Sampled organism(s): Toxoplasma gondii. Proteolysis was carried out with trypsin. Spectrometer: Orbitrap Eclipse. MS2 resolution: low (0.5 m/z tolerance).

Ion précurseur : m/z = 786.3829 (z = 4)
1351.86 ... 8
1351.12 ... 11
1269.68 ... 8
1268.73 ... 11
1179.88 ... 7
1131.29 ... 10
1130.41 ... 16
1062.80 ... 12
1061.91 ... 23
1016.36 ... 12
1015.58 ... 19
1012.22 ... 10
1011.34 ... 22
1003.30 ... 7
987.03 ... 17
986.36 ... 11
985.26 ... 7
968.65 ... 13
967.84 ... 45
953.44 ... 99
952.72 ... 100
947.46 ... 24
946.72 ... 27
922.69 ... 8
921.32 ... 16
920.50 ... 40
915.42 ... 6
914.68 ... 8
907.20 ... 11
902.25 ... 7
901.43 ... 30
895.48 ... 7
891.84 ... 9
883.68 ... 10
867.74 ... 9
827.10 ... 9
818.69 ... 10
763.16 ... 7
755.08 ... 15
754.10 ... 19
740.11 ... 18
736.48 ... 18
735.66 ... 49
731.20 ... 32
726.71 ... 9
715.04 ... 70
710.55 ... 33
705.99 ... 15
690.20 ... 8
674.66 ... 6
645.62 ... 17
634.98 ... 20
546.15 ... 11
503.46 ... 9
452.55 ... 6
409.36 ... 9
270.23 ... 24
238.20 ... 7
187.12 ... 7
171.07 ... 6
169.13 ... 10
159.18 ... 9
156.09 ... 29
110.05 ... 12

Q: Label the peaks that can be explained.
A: 952.72 [y26(3+)]; 967.84 [y17(2+)]; 920.50 [y25(3+)]; 901.43 [y24(3+)]; 156.09 [y1]; 270.23 [b3-H2O]; 1061.91 [y19(2+)]; 1011.34 [y18(2+)]; 634.98 [y11(2+)]; 645.62 [y17(3+)]; 1130.41 [y20(2+)]; 110.05 [H immonium]; 1268.73 [y11]; 986.36 [y27(3+) or b19(2+)]; 1351.12 [y24(2+)]; 883.68 [y15(2+)]; 169.13 [b2-H2O]; 867.74 [y23(3+)]; 159.18 [a2]; 827.10 [y14(2+)]; 1269.68 [y11 iso1]; 187.12 [b2]; 1179.88 [y21(2+)]; 763.16 [y13(2+)]; 674.66 [y18(3+)]

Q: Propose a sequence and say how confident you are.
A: VSTPGTLEVHTSPALQQQPHFHEEAAGHH (confidence 99%)

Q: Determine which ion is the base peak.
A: The ion y26(3+) accounts for m/z 952.72: the last 26 residues (PGTLEVHTSPALQQQPHFHEEAAGHH), charge 3+.

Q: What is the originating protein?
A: Transmembrane protein (TGME49_290030, A0A125YIW7), residues 201 to 229.